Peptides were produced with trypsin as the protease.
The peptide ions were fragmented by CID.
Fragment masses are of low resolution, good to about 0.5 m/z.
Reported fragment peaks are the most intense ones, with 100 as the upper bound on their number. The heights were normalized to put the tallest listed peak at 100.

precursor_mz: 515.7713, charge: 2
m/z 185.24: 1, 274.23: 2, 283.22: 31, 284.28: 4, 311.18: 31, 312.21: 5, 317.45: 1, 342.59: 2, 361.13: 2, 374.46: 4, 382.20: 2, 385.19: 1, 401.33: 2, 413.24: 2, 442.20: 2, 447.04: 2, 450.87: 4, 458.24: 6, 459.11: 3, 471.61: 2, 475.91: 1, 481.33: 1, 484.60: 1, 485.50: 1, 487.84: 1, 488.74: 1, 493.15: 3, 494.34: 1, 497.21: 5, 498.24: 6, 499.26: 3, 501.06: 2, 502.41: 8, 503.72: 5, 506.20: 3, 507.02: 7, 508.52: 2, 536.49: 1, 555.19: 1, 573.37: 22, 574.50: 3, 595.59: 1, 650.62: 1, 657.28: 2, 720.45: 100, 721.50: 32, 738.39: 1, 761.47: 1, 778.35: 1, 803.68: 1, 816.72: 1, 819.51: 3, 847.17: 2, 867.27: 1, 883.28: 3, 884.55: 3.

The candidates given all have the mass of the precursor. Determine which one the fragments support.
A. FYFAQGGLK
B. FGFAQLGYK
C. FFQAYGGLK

A (FYFAQGGLK). Compare the matched b and y ions: 12 for A, 5 for B and 7 for C.

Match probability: 0.99
Peak assignments: 283.22 (a2), 311.18 (b2), 442.20 (y8 2+), 458.24 (b3), 502.41 (y5), 573.37 (y6), 574.50 (y6 isotope), 720.45 (y7), 721.50 (y7 isotope), 884.55 (b8)